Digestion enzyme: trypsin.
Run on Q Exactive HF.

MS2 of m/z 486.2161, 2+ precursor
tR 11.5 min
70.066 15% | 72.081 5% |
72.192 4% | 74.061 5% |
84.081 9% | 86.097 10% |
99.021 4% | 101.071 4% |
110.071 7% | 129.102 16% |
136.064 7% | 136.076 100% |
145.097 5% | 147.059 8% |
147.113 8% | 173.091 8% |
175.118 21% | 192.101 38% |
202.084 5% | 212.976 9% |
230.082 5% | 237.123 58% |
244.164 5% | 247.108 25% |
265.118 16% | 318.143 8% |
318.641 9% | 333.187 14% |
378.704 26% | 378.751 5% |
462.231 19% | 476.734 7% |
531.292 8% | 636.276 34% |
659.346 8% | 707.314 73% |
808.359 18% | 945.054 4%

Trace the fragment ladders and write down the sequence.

For the precursor at m/z 486.2161 in charge state 2+, the neutral mass is 970.418 Da.

y series, C-terminal end first, starting from the mass of water plus a proton (19.018):
y1 175.118: +156.100 = R
y3 333.187: +158.069 = tentatively A + S, or G + T, order unknown
y4 462.231: +129.044 = E
y5 636.276: +174.045 = C(+71.04)
y6 707.314: +71.038 = A
y7 808.359: +101.045 = T
Interval from the last y ion to the full peptide (MH+): 163.07 = Y

Result: YTAC(+71.04)E[158.069 Da]R, incomplete where a mass is shown.

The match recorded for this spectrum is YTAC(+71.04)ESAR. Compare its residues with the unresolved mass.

- SA: calculated 158.069, observed 158.069
Peptide mass: 970.418 Da (calculated).

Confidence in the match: secure
Peak assignments: 74.061 imm(T), 136.076 imm(Y), 145.097 TA-CO internal, 173.091 TA internal, 175.118 y1, 237.123 a2, 247.108 b2-H2O, 265.118 b2, 318.143 b3-H2O, 318.641 y5++, 333.187 y3, 462.231 y4, 636.276 y5, 707.314 y6, 808.359 y7